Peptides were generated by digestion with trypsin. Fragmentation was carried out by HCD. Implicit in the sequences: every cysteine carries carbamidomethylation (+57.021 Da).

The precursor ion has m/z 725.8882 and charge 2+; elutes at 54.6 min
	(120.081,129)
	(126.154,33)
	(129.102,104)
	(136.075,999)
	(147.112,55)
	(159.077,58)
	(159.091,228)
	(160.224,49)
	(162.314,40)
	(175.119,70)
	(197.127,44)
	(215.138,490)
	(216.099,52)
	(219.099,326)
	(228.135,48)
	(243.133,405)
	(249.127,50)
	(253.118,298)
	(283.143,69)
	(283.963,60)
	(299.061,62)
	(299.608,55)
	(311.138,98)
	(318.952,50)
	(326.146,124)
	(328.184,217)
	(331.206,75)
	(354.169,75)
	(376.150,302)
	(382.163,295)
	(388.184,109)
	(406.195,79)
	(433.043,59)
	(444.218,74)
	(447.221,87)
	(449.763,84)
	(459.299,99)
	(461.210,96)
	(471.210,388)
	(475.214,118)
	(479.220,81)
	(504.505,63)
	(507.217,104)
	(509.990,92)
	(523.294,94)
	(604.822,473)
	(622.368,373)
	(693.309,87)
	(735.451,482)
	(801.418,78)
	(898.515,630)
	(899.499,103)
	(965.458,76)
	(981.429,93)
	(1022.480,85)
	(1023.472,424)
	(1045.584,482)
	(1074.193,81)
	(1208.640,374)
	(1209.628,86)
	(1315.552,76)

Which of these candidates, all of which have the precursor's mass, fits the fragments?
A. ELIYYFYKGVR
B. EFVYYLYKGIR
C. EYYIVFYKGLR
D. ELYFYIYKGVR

ELYFYIYKGVR, listed as D.

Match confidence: 99%
Ions assigned:
- y1, 175.12
- y3, 331.21
- y4, 459.30
- y5, 622.37
- y6, 735.45
- y7, 898.52
- y7++, 449.76
- y8, 1045.58
- y8++, 523.29
- y9, 1208.64
- y9++, 604.82
- b2, 243.13
- b3, 406.20
- b3-H2O, 388.18
- a2, 215.14
- internal-YF-CO, 283.14
- internal-YF, 311.14
- Imm-F, 120.08
- Imm-Y, 136.08